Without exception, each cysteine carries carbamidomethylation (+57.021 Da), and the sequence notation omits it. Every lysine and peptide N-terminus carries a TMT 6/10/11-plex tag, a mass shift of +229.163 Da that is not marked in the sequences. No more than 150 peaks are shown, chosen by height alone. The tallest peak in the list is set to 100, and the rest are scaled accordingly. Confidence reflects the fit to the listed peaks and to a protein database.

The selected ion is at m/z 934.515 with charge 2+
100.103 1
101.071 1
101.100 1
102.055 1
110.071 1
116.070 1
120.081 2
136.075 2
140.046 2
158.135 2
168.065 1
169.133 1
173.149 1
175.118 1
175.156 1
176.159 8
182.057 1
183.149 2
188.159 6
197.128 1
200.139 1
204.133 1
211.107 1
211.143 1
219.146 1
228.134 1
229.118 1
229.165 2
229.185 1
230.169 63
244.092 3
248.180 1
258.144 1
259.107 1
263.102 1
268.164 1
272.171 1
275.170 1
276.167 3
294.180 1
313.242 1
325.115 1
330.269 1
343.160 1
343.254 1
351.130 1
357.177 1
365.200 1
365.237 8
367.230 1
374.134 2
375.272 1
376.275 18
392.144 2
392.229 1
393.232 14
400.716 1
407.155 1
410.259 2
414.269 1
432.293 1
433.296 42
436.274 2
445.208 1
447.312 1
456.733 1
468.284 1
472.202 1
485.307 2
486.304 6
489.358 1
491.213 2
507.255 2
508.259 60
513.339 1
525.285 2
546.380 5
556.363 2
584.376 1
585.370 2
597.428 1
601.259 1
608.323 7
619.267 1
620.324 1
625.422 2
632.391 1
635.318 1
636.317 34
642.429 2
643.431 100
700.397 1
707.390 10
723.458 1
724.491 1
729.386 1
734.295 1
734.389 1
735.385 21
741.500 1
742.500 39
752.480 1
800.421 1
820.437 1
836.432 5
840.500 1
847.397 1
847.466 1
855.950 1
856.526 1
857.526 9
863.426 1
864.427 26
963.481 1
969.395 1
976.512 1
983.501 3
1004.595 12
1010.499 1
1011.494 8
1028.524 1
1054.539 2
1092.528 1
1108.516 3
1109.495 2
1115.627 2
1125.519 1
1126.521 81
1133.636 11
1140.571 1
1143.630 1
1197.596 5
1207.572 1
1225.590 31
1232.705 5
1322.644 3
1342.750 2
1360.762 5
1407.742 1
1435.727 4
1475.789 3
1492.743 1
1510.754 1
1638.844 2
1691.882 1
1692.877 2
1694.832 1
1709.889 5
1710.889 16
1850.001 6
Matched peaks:
m/z 376.275: y1
m/z 433.296: y2
m/z 546.380: y3
m/z 643.431: y4
m/z 742.500: y5
m/z 857.526: y6
m/z 1004.595: y7
m/z 1133.636: y8
m/z 1232.705: y9
m/z 1360.762: y10
m/z 1475.789: y11
m/z 393.232: b1
m/z 508.259: b2
m/z 636.317: b3
m/z 735.385: b4
m/z 864.427: b5
m/z 1011.494: b6
m/z 1126.521: b7
m/z 1225.590: b8
m/z 1322.644: b9
m/z 1435.727: b10
m/z 1492.743: b11
m/z 625.422: y4-H2O
m/z 840.500: y6-NH3
m/z 1115.627: y8-H2O
m/z 1342.750: y10-H2O
m/z 729.386: y11-H2O^2+
m/z 847.397: b5-NH3
m/z 1108.516: b7-H2O
m/z 1109.495: b7-NH3
m/z 1207.572: b8-H2O
m/z 365.237: a1
m/z 608.323: a3
m/z 707.390: a4
m/z 836.432: a5
m/z 983.501: a6
m/z 1197.596: a8
m/z 169.133: int VP-CO
m/z 183.149: int PI-CO
m/z 197.128: int VP
m/z 200.139: int QV-CO
m/z 211.107: int VE-H2O
m/z 211.143: int PI
m/z 228.134: int QV
m/z 229.118: int VE
m/z 244.092: int DQ
m/z 263.102: int FD
m/z 268.164: int PIG
m/z 343.160: int DQV
m/z 357.177: int QVE
m/z 367.230: int VPIG
m/z 374.134: int EFD-H2O
m/z 392.144: int EFD
m/z 472.202: int DQVE
m/z 491.213: int VEFD
m/z 101.071: immonium Q
m/z 102.055: immonium E
m/z 120.081: immonium F
m/z 136.075: immonium Y
m/z 230.169: intact tag
First choice: YDQVEFDVPIGK [0.99]
PTMs: only the fixed ones
Chemical formula: C81[13C]8H136N16[15N]2O25
Theoretical neutral mass: 1867.0133 Da
Explained intensity: 84%
Stretches of unproven order: none

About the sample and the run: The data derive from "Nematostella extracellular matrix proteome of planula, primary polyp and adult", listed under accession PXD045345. The sample material stems from Nematostella vectensis. Recorded for this sample: material: decellularized mesoglea (extracellular matrix). Digestion of the proteins employed trypsin. Spectra from Q Exactive.